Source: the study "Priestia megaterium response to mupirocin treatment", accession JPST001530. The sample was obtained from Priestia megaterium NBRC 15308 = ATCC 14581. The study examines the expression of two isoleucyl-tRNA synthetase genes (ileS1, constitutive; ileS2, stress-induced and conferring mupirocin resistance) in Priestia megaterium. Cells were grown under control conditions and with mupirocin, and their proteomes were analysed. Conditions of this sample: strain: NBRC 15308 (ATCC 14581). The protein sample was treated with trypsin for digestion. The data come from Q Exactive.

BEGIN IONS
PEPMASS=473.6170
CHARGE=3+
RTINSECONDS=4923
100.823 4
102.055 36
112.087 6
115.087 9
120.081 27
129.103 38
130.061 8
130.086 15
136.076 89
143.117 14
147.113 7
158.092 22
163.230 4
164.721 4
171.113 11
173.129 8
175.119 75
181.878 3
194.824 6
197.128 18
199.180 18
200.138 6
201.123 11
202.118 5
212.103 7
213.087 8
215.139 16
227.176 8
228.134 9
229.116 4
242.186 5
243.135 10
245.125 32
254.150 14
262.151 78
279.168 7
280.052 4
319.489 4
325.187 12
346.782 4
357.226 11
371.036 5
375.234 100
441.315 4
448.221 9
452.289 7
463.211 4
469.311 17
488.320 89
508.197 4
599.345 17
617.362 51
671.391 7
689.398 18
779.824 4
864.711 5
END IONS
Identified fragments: 102.055 = immonium E | 112.087 = immonium R-NH3 | 136.076 = immonium Y | 143.117 = int(GL-CO) | 158.092 = y1-NH3 | 171.113 = int(GL) | 173.129 = int(LS-CO) | 175.119 = y1 | 199.180 = int(IL-CO) | 200.138 = int(LN-CO) | 201.123 = int(LS) | 215.139 = int(LE-CO) | 227.176 = int(IL) | 228.134 = int(LN) | 242.186 = b2 | 243.135 = int(LE) | 245.125 = y2-NH3 | 262.151 = y2 | 357.226 = y3-H2O | 375.234 = y3 | 441.315 = a4 | 448.221 = int(NLYG) | 452.289 = b4-NH3 | 469.311 = b4 | 488.320 = y4 | 599.345 = y5-H2O | 617.362 = y5 | 671.391 = b6-H2O | 689.398 = b6
Shortlist: {"KLNLYGLEILSR": "80%", "KLNLYGLEIISR": "15%"}
Observed mass: 1417.829 Da